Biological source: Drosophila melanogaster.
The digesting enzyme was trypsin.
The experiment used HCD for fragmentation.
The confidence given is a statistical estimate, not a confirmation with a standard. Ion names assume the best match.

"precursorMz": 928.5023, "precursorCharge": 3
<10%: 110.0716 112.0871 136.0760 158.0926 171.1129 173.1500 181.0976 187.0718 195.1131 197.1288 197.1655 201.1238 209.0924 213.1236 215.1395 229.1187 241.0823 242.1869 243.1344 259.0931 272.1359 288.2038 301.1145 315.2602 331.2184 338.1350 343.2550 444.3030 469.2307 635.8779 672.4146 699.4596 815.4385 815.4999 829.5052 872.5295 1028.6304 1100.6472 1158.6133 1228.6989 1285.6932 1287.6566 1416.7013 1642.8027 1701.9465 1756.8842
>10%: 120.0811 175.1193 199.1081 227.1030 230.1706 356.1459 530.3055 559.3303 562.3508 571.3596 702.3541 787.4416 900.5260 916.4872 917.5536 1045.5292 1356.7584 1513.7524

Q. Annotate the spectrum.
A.
175.1193 y1 +R
530.3055 y4 +QIN
702.3541 y6 +GD
815.4385 y7 +L
916.4872 y8 +T
1045.5292 y9 +E
1158.6133 y10 +I
1287.6566 y11 +E
1416.7013 y12 +E
1513.7524 y13 +P
1642.8027 y14 +E
215.1395 b2 +TL
1028.6304 b7
571.3596 b8++ +L
635.8779 b9++ +E
158.0926 y1-NH3
272.1359 y2-NH3
197.1288 b2-H2O
562.3508 b8-H2O++
301.1145 internal-GDQ
338.1350 internal-EPE-H2O
356.1459 internal-EPE
469.2307 internal-LEPE
699.4596 internal-LDLK(tmt)
112.0871 R-NH3 immonium
230.1706 whole tag

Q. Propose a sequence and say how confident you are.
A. TLDLDLK(tmt)LEPEEIETLGDQINR
ID confidence: near certain